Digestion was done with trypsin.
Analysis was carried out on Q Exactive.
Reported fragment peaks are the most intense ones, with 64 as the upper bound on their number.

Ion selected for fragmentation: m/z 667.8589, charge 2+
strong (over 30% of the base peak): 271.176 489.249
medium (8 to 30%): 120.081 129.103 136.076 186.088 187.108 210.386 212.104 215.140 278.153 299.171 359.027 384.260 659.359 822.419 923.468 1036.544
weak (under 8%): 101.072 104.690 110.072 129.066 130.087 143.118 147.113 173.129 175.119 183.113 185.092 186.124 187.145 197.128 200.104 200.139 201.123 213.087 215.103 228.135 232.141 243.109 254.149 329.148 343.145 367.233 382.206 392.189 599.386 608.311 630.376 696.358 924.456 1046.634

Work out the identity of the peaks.
y1 147.11
y2 278.15
y4 489.25
y6 659.36
y7 822.42
y8 923.47
y9 1036.54
b2 129.07
b3 186.09
b4 299.17
y1-H2O 129.10
y1-NH3 130.09
a2 101.07
a4 271.18
int LT-CO 187.15
int LT-H2O 197.13
int PN 212.10
int LT 215.14
int GGL 228.14
int PNM 343.15
int GIPN 382.21
immonium Y 136.08

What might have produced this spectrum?
AGGLLTYGIPNMK
Certainty: high, 99%

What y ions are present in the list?
y1, y2, y4, y6, y7, y8 and y9.

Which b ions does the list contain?
b2, b3 and b4.

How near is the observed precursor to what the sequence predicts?
That is an error of -2.4 ppm, since the calculated m/z is 667.8605.